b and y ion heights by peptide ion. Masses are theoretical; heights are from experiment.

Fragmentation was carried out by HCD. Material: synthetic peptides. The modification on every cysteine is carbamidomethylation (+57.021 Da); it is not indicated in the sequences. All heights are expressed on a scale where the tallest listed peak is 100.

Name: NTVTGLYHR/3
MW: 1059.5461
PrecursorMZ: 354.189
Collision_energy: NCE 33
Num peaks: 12
156.593 5 y2^2
175.119 100 y1
216.098 4 b2
238.124 9 y3^2
294.666 9 y4^2
312.178 34 y2
323.177 14 y5^2
373.701 12 y6^2
475.241 71 y3
588.325 17 y4
645.347 38 y5
746.394 24 y6

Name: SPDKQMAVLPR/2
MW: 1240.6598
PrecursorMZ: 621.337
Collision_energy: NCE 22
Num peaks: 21
175.119 7 y1
185.092 14 b2
272.172 46 y2
300.119 23 b3
385.256 42 y3
428.214 58 b4
429.213 6 b8^2
471.781 69 y8^2
484.324 17 y4
529.295 72 y9^2
555.361 33 y5
556.273 36 b5
577.821 33 y10^2
686.402 65 y6
687.313 12 b6
758.350 13 b7
814.460 100 y7
857.419 28 b8
942.555 14 y8
970.503 39 b9
1057.582 19 y9

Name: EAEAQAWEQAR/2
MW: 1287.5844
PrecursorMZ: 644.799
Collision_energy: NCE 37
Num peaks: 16
175.119 32 y1
201.087 68 b2
246.156 16 y2
330.130 21 b3
345.172 1 y5^2
374.215 39 y3
401.167 4 b4
503.257 49 y4
529.225 2 b5
600.262 1 b6
689.337 79 y5
760.374 100 y6
888.432 39 y7
959.469 40 y8
1088.512 13 y9
1159.549 1 y10

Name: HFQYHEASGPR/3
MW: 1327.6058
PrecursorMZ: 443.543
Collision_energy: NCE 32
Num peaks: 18
165.100 10 y3^2
175.119 30 y1
285.135 35 b2
329.193 13 y3
357.161 51 b5^2
377.186 27 y7^2
413.193 19 b3
416.225 48 y4
421.683 29 b6^2
457.201 8 b7^2
458.717 7 y8^2
487.262 97 y5
576.257 60 b4
596.281 16 y10^2
616.305 100 y6
713.315 10 b5
753.364 20 y7
916.427 19 y8

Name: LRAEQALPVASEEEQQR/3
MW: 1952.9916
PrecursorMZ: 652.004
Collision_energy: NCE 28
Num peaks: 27
175.119 7 y1
299.669 3 b5^2
303.178 6 y2
335.188 15 b6^2
345.164 2 y5^2
391.730 18 b7^2
431.236 10 y3
440.256 19 b8^2
453.202 2 y7^2
470.272 3 b4
488.720 2 y8^2
489.790 5 b9^2
525.309 3 b10^2
560.279 15 y4
586.781 55 y10^2
598.331 5 b5
643.323 8 y11^2
669.368 57 b6
689.321 26 y5
782.452 100 b7
818.364 15 y6
905.396 36 y7
976.433 42 y8
978.573 7 b9
1049.610 6 b10
1075.501 9 y9
1172.554 34 y10